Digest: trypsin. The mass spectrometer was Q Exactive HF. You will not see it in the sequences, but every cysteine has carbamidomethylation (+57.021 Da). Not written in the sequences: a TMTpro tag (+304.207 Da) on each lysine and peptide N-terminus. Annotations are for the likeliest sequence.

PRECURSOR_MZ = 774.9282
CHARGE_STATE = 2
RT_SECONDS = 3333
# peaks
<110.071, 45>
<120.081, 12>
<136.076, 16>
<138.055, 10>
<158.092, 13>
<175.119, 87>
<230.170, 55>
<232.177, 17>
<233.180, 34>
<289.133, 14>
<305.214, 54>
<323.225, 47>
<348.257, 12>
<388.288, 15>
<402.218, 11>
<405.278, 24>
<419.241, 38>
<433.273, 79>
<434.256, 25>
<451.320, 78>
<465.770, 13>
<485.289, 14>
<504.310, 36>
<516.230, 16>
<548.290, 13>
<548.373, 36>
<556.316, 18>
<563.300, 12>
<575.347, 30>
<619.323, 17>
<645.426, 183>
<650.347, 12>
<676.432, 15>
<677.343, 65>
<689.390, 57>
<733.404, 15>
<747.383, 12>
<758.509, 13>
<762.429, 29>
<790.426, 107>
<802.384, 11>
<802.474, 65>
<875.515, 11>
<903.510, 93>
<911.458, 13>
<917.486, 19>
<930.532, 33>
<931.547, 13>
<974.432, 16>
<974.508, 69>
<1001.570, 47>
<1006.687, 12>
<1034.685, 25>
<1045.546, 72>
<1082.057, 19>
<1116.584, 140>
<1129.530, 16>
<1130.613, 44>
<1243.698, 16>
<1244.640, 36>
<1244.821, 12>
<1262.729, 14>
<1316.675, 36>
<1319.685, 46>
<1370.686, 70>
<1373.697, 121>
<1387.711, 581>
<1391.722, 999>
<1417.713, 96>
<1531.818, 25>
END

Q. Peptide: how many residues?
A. Peptide length = 12 residues.

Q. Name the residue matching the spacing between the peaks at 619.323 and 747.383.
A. Taking the difference yields 128.060, in agreement with glutamine (Q), residue mass 128.059.

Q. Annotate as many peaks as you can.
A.
m/z 175.12: y1
m/z 419.24: y3
m/z 548.29: y4
m/z 619.32: y5
m/z 747.38: y6
m/z 917.49: y8
m/z 974.51: y9
m/z 1045.55: y10
m/z 1116.58: y11
m/z 433.27: b1
m/z 504.31: b2
m/z 575.35: b3
m/z 689.39: b5
m/z 802.47: b6
m/z 930.53: b7
m/z 1001.57: b8
m/z 1130.61: b9
m/z 1243.70: b10
m/z 158.09: y1-NH3
m/z 289.13: y2-NH3
m/z 402.22: y3-NH3
m/z 405.28: a1
m/z 305.21: tag ion

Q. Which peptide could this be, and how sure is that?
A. QAAGGLQAELMR (prob. 0.99)

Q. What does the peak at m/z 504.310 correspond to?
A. Identity of m/z 504.310: b2 - the first 2 residues (QA), charge 1+.

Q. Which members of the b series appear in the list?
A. b1, b2, b3, b5, b6, b7, b8, b9 and b10.

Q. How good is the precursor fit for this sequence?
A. A theoretical m/z of 774.9280 puts the error at +0.3 ppm.

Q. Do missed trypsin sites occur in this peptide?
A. None present.